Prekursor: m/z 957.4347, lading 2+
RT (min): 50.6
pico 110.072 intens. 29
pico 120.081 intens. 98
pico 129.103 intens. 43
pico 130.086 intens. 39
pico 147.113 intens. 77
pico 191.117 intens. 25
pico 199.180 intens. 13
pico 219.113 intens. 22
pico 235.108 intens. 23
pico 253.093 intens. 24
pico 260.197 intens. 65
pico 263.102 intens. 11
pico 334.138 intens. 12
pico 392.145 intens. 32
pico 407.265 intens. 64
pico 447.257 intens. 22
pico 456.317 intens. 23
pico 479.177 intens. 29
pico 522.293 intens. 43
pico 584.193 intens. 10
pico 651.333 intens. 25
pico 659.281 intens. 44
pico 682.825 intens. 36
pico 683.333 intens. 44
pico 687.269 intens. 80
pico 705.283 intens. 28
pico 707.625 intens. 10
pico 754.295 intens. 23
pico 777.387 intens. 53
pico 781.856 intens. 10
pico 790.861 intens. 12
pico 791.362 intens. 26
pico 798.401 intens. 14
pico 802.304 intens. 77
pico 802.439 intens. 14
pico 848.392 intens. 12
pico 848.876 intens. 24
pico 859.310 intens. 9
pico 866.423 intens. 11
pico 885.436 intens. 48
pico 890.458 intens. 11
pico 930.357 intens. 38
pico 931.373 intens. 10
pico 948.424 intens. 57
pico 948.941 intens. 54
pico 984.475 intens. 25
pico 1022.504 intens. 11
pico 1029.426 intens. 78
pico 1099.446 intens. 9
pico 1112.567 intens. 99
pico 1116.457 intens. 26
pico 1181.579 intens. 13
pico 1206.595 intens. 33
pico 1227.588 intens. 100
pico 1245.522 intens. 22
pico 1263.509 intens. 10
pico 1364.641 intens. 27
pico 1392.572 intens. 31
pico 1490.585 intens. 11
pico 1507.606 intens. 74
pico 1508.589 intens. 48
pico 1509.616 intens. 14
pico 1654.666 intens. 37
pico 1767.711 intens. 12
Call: AFDTDHN[Deamidated]GAVSFEDFIK (0.99)
Modifications: deamidation on N7
Monoisotopic mass: 1912.8479 Da
Error: +3.6 ppm
Protein match: Kv channel-interacting protein 4 (KCNIP4, Q6PIL6)
Organism: Homo sapiens
Precursor neutral mass: 1912.855 Da
Identified fragments: 110.072 Imm-H | 120.081 Imm-F | 129.103 y1-H2O | 130.086 y1-NH3 | 147.113 y1 | 191.117 a2 | 219.113 b2 | 235.108 int SF | 253.093 int DH | 260.197 y2 | 263.102 int FD | 334.138 b3 | 392.145 int FED | 407.265 y3 | 479.177 int FDTD | 522.293 y4 | 651.333 y5 | 659.281 a6 | 682.825 y12++ | 683.333 y12++ isotope | 687.269 b6 | 754.295 b14++ | 781.856 y14-H2O++ | 790.861 y14++ | 798.401 y6 | 802.304 b7 | 848.392 y15++ | 859.310 b8 | 885.436 y7 | 930.357 b9 | 948.424 parent-H2O++ | 1029.426 b10 | 1099.446 b11-NH3 | 1112.567 y10 | 1116.457 b11 | 1227.588 y11 | 1245.522 b12-H2O | 1263.509 b12 | 1364.641 y12 | 1392.572 b13 | 1490.585 b14-NH3 | 1507.606 b14 | 1654.666 b15

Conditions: Organism(s): Homo sapiens. The spectra were recorded with HCD fragmentation.